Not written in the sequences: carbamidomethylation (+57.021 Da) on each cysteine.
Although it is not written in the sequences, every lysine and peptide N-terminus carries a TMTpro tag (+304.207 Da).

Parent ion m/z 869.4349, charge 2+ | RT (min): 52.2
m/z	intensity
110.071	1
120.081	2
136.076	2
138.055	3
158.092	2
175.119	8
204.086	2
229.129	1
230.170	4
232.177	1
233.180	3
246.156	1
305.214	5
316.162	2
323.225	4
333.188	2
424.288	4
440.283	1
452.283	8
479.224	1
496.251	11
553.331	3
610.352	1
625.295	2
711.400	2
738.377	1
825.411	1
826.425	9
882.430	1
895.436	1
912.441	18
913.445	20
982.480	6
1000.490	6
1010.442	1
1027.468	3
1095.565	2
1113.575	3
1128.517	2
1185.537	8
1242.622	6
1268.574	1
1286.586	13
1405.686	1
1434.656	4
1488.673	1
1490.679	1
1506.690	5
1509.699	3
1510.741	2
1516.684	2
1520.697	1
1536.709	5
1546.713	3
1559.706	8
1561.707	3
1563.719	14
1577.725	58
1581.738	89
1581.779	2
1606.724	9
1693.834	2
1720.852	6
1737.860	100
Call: FTGTDSSIEYSAR [99%]
Formula: C69[13C]7H117N17[15N]2O27
Explained intensity: 51%
Bonds covered: 12 of 12
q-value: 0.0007
Precursor neutral mass: 1736.855 Da
Stretches of unproven order: none
Ions assigned: 120.081: immonium F, 136.076: immonium Y, 158.092: y1-NH3, 175.119: y1, 229.129: y2-NH3, 246.156: y2, 305.214: tag ion, 316.162: y3-NH3, 333.188: y3, 424.288: a1, 452.283: b1, 479.224: y4-NH3, 496.251: y4, 553.331: b2, 610.352: b3, 625.295: y5, 711.400: b4, 738.377: y6, 825.411: y7, 826.425: b5, 912.441: y8, 913.445: y8 isotope, 982.480: b7-H2O, 1000.490: b7, 1010.442: y9-NH3, 1027.468: y9, 1095.565: b8-H2O, 1113.575: b8, 1128.517: y10, 1185.537: y11, 1242.622: b9, 1268.574: y12-H2O, 1286.586: y12, 1405.686: b10, 1737.860: precursor

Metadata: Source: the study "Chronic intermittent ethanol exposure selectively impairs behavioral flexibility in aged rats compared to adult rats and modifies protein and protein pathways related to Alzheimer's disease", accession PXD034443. The sample was sourced from Rattus norvegicus. Sample details: material: hippocampus; time: aged (70 weeks old at start); tmt mix: ethanol gavage and water gavage rats; fraction: 21. Proteins were digested with trypsin. The instrument was Q Exactive HF.